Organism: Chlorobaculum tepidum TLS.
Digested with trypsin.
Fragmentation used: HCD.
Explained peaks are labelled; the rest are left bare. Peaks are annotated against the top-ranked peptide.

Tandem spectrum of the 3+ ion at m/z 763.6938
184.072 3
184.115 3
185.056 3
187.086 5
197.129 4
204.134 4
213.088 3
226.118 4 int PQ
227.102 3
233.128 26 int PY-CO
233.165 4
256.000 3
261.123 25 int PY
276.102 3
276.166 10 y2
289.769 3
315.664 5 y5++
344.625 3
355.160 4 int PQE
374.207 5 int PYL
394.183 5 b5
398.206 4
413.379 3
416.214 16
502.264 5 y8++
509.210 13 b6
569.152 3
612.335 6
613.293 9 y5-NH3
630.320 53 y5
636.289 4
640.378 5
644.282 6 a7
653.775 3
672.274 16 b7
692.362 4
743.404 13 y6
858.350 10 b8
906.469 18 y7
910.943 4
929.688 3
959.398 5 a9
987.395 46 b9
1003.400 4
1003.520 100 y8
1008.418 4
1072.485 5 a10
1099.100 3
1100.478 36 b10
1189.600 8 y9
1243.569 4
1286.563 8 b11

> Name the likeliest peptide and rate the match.
AGGAHDYWEIWPYLPQETR 0.99

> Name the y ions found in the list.
y2, y5, y6, y7, y8 and y9.